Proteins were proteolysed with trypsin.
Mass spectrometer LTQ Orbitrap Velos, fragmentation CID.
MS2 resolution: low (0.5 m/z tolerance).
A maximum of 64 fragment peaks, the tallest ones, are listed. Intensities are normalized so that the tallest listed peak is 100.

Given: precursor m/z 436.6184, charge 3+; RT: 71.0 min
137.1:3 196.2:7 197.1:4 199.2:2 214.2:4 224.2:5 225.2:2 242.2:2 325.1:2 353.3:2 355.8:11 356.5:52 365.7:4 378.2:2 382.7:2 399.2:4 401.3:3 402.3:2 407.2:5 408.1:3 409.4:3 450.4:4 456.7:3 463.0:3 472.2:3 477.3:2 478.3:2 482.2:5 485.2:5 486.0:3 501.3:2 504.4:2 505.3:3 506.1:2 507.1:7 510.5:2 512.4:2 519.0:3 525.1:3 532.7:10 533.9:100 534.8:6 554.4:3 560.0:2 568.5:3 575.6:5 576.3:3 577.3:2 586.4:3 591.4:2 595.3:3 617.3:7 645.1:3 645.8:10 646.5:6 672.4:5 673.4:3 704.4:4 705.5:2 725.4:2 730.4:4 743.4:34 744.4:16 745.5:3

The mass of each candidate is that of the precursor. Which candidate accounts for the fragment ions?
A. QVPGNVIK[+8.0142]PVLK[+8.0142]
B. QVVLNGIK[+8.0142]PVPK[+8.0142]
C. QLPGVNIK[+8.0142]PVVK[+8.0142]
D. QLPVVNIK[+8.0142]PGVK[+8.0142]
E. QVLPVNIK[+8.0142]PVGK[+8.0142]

Best fit: C

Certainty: 99%
Annotation: 214.2: a2, 242.2: b2, 353.3: y3, 356.5: y10+++, 450.4: y4, 533.9: y10++, 586.4: y5